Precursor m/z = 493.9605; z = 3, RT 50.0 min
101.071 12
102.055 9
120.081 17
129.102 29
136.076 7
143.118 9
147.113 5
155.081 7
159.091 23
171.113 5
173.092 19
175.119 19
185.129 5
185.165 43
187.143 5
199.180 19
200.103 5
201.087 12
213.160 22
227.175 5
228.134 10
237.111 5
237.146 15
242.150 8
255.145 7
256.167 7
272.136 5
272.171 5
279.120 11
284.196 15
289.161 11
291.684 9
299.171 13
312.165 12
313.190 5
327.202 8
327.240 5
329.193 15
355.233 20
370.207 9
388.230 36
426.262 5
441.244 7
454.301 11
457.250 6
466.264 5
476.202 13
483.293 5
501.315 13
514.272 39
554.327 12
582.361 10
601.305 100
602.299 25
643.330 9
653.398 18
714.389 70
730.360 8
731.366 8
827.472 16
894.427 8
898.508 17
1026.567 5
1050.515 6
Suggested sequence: VLAAVQALLSGQGPR
ID confidence: 99%
Modified residues: none; Elemental formula: C65H114N20O19; Calculated mass: 1478.8569 Da; Precursor mass error: +1.9 ppm; Bond coverage: 13 of 14; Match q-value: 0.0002
Explained peaks:
101.071 12 immonium Q
102.055 9 none
120.081 17 none
129.102 29 none
136.076 7 none
143.118 9 internal AV-CO
147.113 5 none
155.081 7 internal GP
159.091 23 none
171.113 5 internal AV
173.092 19 none
175.119 19 y1+
185.129 5 internal LA
185.165 43 a2+
187.143 5 none
199.180 19 internal LL-CO
200.103 5 internal QA
201.087 12 none
213.160 22 b2+
227.175 5 internal LL
228.134 10 internal VQ
237.111 5 none
237.146 15 none
242.150 8 internal AAV
255.145 7 y2-NH3+
256.167 7 internal LAA
272.136 5 none
272.171 5 y2+
279.120 11 none
284.196 15 b3+
289.161 11 none
291.684 9 none
299.171 13 internal AVQ
312.165 12 y3-NH3+
313.190 5 none
327.202 8 none
327.240 5 a4+
329.193 15 y3+
355.233 20 b4+
370.207 9 internal AAVQ
388.230 36 none
426.262 5 none
441.244 7 y9-NH3++
454.301 11 b5+
457.250 6 y4+
466.264 5 none
476.202 13 none
483.293 5 none
501.315 13 none
514.272 39 y5+
554.327 12 none
582.361 10 b6+
601.305 100 y6+
602.299 25 none
643.330 9 none
653.398 18 b7+
714.389 70 y7+
730.360 8 none
731.366 8 none
827.472 16 y8+
894.427 8 none
898.508 17 y9+
1026.567 5 y10+
1050.515 6 none

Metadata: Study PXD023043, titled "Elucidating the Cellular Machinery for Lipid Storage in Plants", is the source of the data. Taxonomy: Nicotiana benthamiana. Enzyme used for proteolysis: trypsin. Which instrument? Q Exactive.